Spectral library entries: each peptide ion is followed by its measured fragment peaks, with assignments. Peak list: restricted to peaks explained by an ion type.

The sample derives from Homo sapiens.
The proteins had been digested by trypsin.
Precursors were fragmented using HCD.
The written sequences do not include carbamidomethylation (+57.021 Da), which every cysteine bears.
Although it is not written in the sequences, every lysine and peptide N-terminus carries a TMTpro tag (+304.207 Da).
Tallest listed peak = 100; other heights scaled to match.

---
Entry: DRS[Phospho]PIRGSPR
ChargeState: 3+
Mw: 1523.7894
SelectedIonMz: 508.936
productMz: [157.108, 158.092, 175.118, 255.144, 272.171, 288.674, 323.185, 391.734, 416.224, 420.240, 426.245, 476.277, 502.932, 503.260, 504.295, 553.281, 555.296, 578.330, 645.361, 668.381, 765.433, 782.459, 851.482]
int: [3, 3, 13, 7, 9, 5, 3, 14, 8, 9, 5, 100, 4, 12, 10, 3, 5, 3, 3, 3, 10, 5, 3]
ann: ["y1-H2O", "y1-NH3", "y1", "y2-NH3", "y2", "b2^2", "b3-H3PO4^2", "y7^2", "y4", "b1", "y8-H3PO4^2", "precursor-H3PO4^3", "precursor-H2O^3", "precursor-NH3^3", "y9-H3PO4^2", "y9^2", "b6^2", "b8-H3PO4^2", "b3-H3PO4", "y6-NH3", "y7-NH3", "y7", "y8-H3PO4"]
Certainty: confident

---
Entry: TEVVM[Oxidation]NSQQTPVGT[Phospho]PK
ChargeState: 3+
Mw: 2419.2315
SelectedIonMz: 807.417
productMz: [169.133, 197.128, 202.082, 262.085, 305.213, 344.719, 406.260, 442.779, 451.318, 491.767, 535.303, 548.371, 606.377, 631.407, 634.371, 688.429, 705.444, 733.439, 786.406, 816.476, 880.474, 884.550, 930.517, 982.526, 994.518, 1081.547, 1209.609]
int: [31, 12, 5, 9, 26, 11, 8, 17, 36, 13, 36, 100, 14, 14, 64, 44, 9, 68, 9, 8, 23, 36, 6, 14, 11, 11, 8]
ann: ["internal PV-CO", "internal PV", "internal NS", "internal M[Oxidation]N", "tag ion", "y4-H3PO4^2", "b1", "y6-H3PO4^2", "y1", "y6^2", "b2", "y2", "a3", "y3-H3PO4", "b3", "y4-H3PO4", "a4", "b4", "y4", "b5-CH4SO", "b5", "y6-H3PO4", "b6-CH4SO", "y6", "b6", "b7", "b8"]
Certainty: confident

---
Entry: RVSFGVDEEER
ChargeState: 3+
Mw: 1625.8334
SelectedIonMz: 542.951
productMz: [120.080, 158.092, 175.118, 304.161, 305.213, 533.302, 562.244, 597.823, 630.388, 662.344, 677.271, 833.361, 980.428, 1067.459, 1166.528]
int: [25, 30, 100, 38, 23, 23, 26, 14, 9, 16, 14, 21, 8, 16, 12]
ann: ["imm(F)", "y1-NH3", "y1", "y2", "tag ion", "b7^2", "y4", "b8^2", "b3-NH3", "b9^2", "y5", "y7", "y8", "y9", "y10"]
Certainty: confident